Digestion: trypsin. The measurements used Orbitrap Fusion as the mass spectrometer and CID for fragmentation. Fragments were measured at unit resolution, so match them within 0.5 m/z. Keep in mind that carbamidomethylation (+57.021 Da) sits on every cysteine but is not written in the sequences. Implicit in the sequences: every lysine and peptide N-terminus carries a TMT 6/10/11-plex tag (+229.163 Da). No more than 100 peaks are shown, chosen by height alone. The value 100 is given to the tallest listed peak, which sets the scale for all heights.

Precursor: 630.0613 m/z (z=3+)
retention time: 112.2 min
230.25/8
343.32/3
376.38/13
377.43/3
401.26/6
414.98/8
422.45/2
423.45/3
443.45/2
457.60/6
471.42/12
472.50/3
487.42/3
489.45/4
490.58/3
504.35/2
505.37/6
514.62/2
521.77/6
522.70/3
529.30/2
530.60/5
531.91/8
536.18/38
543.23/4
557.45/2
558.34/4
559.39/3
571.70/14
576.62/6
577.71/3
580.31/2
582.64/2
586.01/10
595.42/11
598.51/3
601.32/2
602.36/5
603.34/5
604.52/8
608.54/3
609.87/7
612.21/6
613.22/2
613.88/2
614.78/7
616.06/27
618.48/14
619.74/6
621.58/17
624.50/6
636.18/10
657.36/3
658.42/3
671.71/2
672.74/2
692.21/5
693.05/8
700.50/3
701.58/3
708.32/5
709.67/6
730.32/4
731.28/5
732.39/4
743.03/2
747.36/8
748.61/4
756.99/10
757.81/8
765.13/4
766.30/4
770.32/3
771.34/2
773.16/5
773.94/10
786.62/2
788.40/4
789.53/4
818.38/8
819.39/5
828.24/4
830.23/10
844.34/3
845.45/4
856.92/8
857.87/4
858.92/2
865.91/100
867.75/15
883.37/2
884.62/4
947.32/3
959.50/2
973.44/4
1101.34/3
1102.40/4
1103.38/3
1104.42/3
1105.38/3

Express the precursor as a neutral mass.
Taking the proton mass 1.00728 off the m/z and then multiplying by 3 gives 1887.162 Da.

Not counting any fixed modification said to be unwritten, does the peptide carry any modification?
The answer is no.

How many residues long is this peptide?
The peptide is 10 residues long.

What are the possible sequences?
* IQKLEAELEK, 99%

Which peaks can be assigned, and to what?
376.38 → y1
505.37 → y2
618.48 → y3
773.94 → y9^2
343.32 → b1
471.42 → b2
414.98 → b3^2
536.18 → b5^2
571.70 → b6^2
636.18 → b7^2
756.99 → b9^2
487.42 → y2-H2O
377.43 → y1 isotope
472.50 → b2 isotope

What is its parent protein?
Unconventional myosin-Vc (MYO5C, Q9NQX4), residues 926 to 935.

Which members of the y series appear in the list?
y1, y2, y3 and y9.